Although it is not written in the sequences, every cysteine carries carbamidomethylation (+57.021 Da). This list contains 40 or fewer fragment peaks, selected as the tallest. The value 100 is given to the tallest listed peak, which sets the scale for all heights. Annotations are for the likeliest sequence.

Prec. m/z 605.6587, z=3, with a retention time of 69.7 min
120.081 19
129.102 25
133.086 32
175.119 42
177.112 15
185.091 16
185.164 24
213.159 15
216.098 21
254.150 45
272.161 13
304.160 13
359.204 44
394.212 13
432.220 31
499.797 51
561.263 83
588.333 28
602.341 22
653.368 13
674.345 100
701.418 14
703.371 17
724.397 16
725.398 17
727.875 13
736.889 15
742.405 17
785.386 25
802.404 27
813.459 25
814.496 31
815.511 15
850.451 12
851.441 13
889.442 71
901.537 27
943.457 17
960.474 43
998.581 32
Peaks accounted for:
175.119 y1
304.160 y2
432.220 y3
561.263 y4
674.345 y5
802.404 y6
889.442 y7
960.474 y8
272.161 b3
742.405 b8
785.386 y6-NH3
943.457 y8-NH3
254.150 b3-H2O
653.368 b7-H2O
724.397 b8-H2O
216.098 int. SQ
Interpretation: ASLLQASALASQLEQER
Confidence in the match: 99%
Elemental formula: C76H131N23O28
Calculated monoisotopic mass: 1813.9534 Da
Precursor mass error: +0.5 ppm
Intensity explained: 52%
Stretches of unproven order: A1-L3, L4-A8

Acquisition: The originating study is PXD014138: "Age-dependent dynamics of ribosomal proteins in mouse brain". The sample derives from Mus musculus. Experimental condition: strain: CD-1 IGS. Cleavage enzyme: trypsin. What were the spectra measured on? Orbitrap Fusion.